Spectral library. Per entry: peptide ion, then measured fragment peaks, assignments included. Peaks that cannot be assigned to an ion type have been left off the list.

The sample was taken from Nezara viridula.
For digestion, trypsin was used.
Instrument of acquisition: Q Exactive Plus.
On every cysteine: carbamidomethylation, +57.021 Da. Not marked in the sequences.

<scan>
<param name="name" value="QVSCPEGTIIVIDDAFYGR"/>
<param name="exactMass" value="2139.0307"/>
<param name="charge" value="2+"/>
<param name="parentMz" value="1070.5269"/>
<msms>
<pt mass="1665.8522" I="22" label="y15"/>
<pt mass="1382.7255" I="13" label="y12"/>
<pt mass="1281.6683" I="39" label="y11"/>
<pt mass="1168.5941" I="100" label="y10"/>
<pt mass="1055.5115" I="85" label="y9"/>
<pt mass="956.4430" I="73" label="y8"/>
<pt mass="843.3593" I="50" label="y7"/>
<pt mass="833.4251" I="23" label="y15++"/>
<pt mass="741.2869" I="8" label="b7-NH3"/>
<pt mass="728.3382" I="24" label="y6"/>
<pt mass="684.2617" I="23" label="b6-NH3"/>
<pt mass="613.3074" I="31" label="y5"/>
<pt mass="611.3392" I="7" label="int. PEGTII"/>
<pt mass="542.2719" I="11" label="y4"/>
<pt mass="458.1704" I="22" label="b4-NH3"/>
<pt mass="395.2032" I="28" label="y3"/>
<pt mass="385.1696" I="12" label="int. PEGT"/>
<pt mass="315.1674" I="9" label="b3"/>
<pt mass="284.1237" I="22" label="int. PEG"/>
<pt mass="232.1407" I="33" label="y2"/>
<pt mass="227.1023" I="29" label="int. PE"/>
</msms>
</scan>
Confidence: 0.99

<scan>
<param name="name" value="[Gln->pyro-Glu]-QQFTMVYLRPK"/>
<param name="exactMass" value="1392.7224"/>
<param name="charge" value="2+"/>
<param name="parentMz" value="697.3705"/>
<msms>
<pt mass="1154.6454" I="8" label="y9"/>
<pt mass="1150.5680" I="13" label="b9"/>
<pt mass="1007.5667" I="29" label="y8"/>
<pt mass="906.5206" I="57" label="y7"/>
<pt mass="775.4808" I="85" label="y6"/>
<pt mass="718.3218" I="12" label="b6"/>
<pt mass="688.8629" I="5" label="precursor-H2O++ isotope"/>
<pt mass="688.3554" I="5" label="precursor-H2O++"/>
<pt mass="676.4125" I="100" label="y5"/>
<pt mass="619.2540" I="16" label="b5"/>
<pt mass="601.2416" I="30" label="b5-H2O"/>
<pt mass="577.8228" I="14" label="y9++"/>
<pt mass="513.3493" I="26" label="y4"/>
<pt mass="504.2884" I="12" label="y8++"/>
<pt mass="488.2131" I="58" label="b4"/>
<pt mass="470.2026" I="72" label="b4-H2O"/>
<pt mass="460.2152" I="7" label="a4"/>
<pt mass="453.7646" I="7" label="y7++"/>
<pt mass="433.2556" I="9" label="int. YLR"/>
<pt mass="400.2652" I="24" label="y3"/>
<pt mass="387.1656" I="23" label="b3"/>
<pt mass="359.1697" I="7" label="a3"/>
<pt mass="249.1227" I="10" label="int. FT"/>
<pt mass="244.1651" I="19" label="y2"/>
<pt mass="240.0971" I="31" label="b2"/>
<pt mass="233.0945" I="6" label="int. TM"/>
<pt mass="231.1130" I="9" label="int. FT-H2O"/>
<pt mass="221.1282" I="13" label="int. FT-CO"/>
<pt mass="212.1024" I="5" label="a2"/>
<pt mass="205.0997" I="4" label="int. TM-CO"/>
<pt mass="129.1023" I="9" label="y1-H2O"/>
<pt mass="120.0807" I="48" label="imm F"/>
</msms>
</scan>
Confidence: 0.99

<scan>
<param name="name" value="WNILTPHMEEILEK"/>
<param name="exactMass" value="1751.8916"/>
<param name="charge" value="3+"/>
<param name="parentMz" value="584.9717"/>
<msms>
<pt mass="1339.7021" I="5" label="y11"/>
<pt mass="1226.6055" I="10" label="y10"/>
<pt mass="1125.5594" I="37" label="y9"/>
<pt mass="1028.5078" I="10" label="y8"/>
<pt mass="891.4482" I="22" label="y7"/>
<pt mass="783.9128" I="10" label="y13++"/>
<pt mass="775.4050" I="6" label="y13-NH3++"/>
<pt mass="760.4069" I="10" label="y6"/>
<pt mass="737.3267" I="7" label="int. PHMEEI"/>
<pt mass="726.8934" I="8" label="y12++"/>
<pt mass="670.3481" I="8" label="y11++"/>
<pt mass="661.3429" I="11" label="y11-H2O++"/>
<pt mass="624.2429" I="5" label="int. PHMEE"/>
<pt mass="613.8062" I="15" label="y10++"/>
<pt mass="604.8010" I="4" label="y10-H2O++"/>
<pt mass="579.2940" I="9" label="precursor-NH3+++"/>
<pt mass="563.2834" I="66" label="y9++"/>
<pt mass="554.2780" I="4" label="y9-H2O++"/>
<pt mass="514.7571" I="48" label="y8++"/>
<pt mass="502.3229" I="6" label="y4"/>
<pt mass="442.2642" I="4" label="int. NILT"/>
<pt mass="414.2130" I="5" label="b3"/>
<pt mass="389.2383" I="8" label="y3"/>
<pt mass="341.2207" I="6" label="int. NIL"/>
<pt mass="328.2222" I="4" label="int. ILT"/>
<pt mass="301.1290" I="29" label="b2"/>
<pt mass="284.1024" I="43" label="b2-NH3"/>
<pt mass="276.1549" I="8" label="y2"/>
<pt mass="258.1447" I="11" label="y2-H2O"/>
<pt mass="235.1189" I="12" label="int. PH"/>
<pt mass="228.1341" I="14" label="int. NI"/>
<pt mass="227.1751" I="9" label="int. IL"/>
<pt mass="215.1386" I="8" label="int. LT"/>
<pt mass="200.1391" I="17" label="int. NI-CO"/>
<pt mass="199.1805" I="8" label="int. IL-CO"/>
<pt mass="187.1436" I="5" label="int. LT-CO"/>
<pt mass="159.0915" I="100" label="imm W"/>
<pt mass="147.1126" I="17" label="y1"/>
<pt mass="130.0860" I="12" label="y1-NH3"/>
<pt mass="129.1023" I="12" label="y1-H2O"/>
</msms>
</scan>
Confidence: 0.99

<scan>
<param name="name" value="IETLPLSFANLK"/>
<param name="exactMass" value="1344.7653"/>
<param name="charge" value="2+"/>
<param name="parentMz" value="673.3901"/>
<msms>
<pt mass="1103.6476" I="25" label="y10"/>
<pt mass="1002.5919" I="5" label="y9"/>
<pt mass="889.5117" I="100" label="y8"/>
<pt mass="679.3785" I="15" label="y6"/>
<pt mass="630.3234" I="3" label="int. PLSFAN"/>
<pt mass="445.2614" I="13" label="y8++"/>
<pt mass="439.2561" I="5" label="b4-H2O"/>
<pt mass="419.2291" I="3" label="int. LSFA"/>
<pt mass="411.2605" I="4" label="int. LPLS"/>
<pt mass="374.2371" I="4" label="y3"/>
<pt mass="348.1890" I="4" label="int. LSF"/>
<pt mass="344.1809" I="40" label="b3"/>
<pt mass="331.1816" I="3" label="y6-H2O++"/>
<pt mass="326.1704" I="39" label="b3-H2O"/>
<pt mass="306.1445" I="27" label="int. SFA"/>
<pt mass="298.1753" I="3" label="int. PLS"/>
<pt mass="288.1333" I="48" label="int. SFA-H2O"/>
<pt mass="243.1335" I="45" label="b2"/>
<pt mass="235.1058" I="3" label="int. SF"/>
<pt mass="215.1384" I="29" label="a2"/>
<pt mass="211.1432" I="3" label="int. LP"/>
<pt mass="201.1226" I="12" label="int. LS"/>
<pt mass="183.1487" I="3" label="int. LP-CO"/>
<pt mass="147.1129" I="3" label="y1"/>
<pt mass="129.1023" I="5" label="y1-H2O"/>
<pt mass="120.0808" I="55" label="imm F"/>
<pt mass="102.0552" I="4" label="imm E"/>
</msms>
</scan>
Confidence: 0.99

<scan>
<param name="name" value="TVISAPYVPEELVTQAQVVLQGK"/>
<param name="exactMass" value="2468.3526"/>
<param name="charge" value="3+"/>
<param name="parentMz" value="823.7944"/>
<msms>
<pt mass="1638.9136" I="70" label="y15"/>
<pt mass="1170.6804" I="26" label="y11"/>
<pt mass="1071.6196" I="100" label="y10"/>
<pt mass="970.5618" I="25" label="y9"/>
<pt mass="842.4991" I="41" label="y8"/>
<pt mass="819.9678" I="17" label="y15++"/>
<pt mass="771.4739" I="20" label="y7"/>
<pt mass="568.2982" I="22" label="int. PEELV"/>
<pt mass="544.3438" I="26" label="y5"/>
<pt mass="472.2745" I="15" label="b5"/>
<pt mass="469.2287" I="23" label="int. PEEL"/>
<pt mass="454.2666" I="27" label="b5-H2O"/>
<pt mass="445.2751" I="60" label="y4"/>
<pt mass="360.1906" I="52" label="int. PYV"/>
<pt mass="356.1461" I="54" label="int. PEE"/>
<pt mass="332.1938" I="26" label="y3"/>
<pt mass="261.1231" I="50" label="int. PY"/>
<pt mass="233.1292" I="25" label="int. PY-CO"/>
<pt mass="227.1034" I="16" label="int. PE"/>
<pt mass="204.1345" I="68" label="y2"/>
<pt mass="201.1232" I="89" label="b2"/>
<pt mass="173.1281" I="85" label="a2"/>
</msms>
</scan>
Confidence: 0.99